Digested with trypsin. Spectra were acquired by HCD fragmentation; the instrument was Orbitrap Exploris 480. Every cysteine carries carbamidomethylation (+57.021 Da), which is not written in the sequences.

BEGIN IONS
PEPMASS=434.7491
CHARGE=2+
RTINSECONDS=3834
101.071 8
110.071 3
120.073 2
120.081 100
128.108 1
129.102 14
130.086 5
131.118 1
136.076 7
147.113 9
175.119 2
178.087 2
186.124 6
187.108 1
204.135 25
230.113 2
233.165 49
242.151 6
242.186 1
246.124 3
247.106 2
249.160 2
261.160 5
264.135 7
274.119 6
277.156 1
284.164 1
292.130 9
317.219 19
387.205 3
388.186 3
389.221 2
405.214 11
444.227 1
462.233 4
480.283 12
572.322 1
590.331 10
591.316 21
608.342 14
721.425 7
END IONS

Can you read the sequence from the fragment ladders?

Converting the precursor at m/z 434.7491 (2+) to neutral mass gives 867.484 Da.

Start at 19.018 (water plus a proton) and follow the y series from the C-terminus:
y1 147.113: +128.095 = K
y2 204.135: +57.022 = G
y3 317.219: +113.084 = L/I
y4 480.283: +163.064 = Y
y5 608.342: +128.059 = Q
y6 721.425: +113.083 = L/I
How far from the last y ion to MH+? 147.07 = F

b series read N-terminus first; origin at a proton (1.007):
b2 261.160: +260.153 = possibly F + L/I (order not shown)
b3 389.221: +128.061 = Q

We match the spectrum to FIQYLGK, calculated mass 867.485 Da. The ladders do not distinguish L from I.

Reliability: 99%
Interpreted peaks: 120.08 imm(F); 233.17 a2; 204.14 y2; 591.32 y5-NH3; 317.22 y3; 608.34 y5; 129.10 y1-H2O; 480.28 y4; 405.21 IQY internal; 147.11 y1; 292.13 QY internal; 101.07 imm(Q); 136.08 imm(Y); 721.43 y6; 264.14 QY-CO internal; 242.15 IQ internal; 186.12 y2-H2O; 130.09 y1-NH3; 261.16 b2; 462.23 QYLG internal; 389.22 b3; 249.16 YL-CO internal; 187.11 y2-NH3; 277.16 YL internal